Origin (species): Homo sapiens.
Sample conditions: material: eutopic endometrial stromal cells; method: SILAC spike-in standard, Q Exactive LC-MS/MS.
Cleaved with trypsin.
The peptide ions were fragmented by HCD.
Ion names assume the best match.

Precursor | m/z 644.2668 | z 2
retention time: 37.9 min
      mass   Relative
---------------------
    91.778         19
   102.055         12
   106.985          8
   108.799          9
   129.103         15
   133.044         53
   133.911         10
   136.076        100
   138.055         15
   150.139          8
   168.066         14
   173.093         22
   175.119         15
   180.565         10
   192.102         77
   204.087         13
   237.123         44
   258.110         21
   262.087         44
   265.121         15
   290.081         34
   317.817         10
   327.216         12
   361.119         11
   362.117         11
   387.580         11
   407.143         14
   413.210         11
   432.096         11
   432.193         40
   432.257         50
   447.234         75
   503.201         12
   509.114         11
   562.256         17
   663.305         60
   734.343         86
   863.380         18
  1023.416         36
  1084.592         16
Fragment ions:
imm. Y	136.08
y8	734.34
y5	447.23
y7	663.31
imm. C(cam)	133.04
a2	237.12
TC(cam) internal	262.09
y9++	432.19
y10	1023.42
C(cam)E internal	290.08
AT internal	173.09
y9	863.38
y6	562.26
b2	265.12
y1	175.12
b3-H2O	407.14
y10-H2O++	503.20
imm. E	102.06
C(cam)EA internal	361.12
Rank 1: YTC(cam)EATN(deam)GSGAR [near certain]
Modifications: carbamidomethylation on C3 and deamidation on N7
Chemical formula: C50H78N16O22S
Calculated monoisotopic mass: 1286.5197 Da
Share of listed intensity explained: 66%
Bond coverage: 7 of 11
Protein match: Myosin light chain kinase, smooth muscle (MYLK, Q15746)
Position in protein: 104-115
Order taken from the database: Y1-T2, G8-A11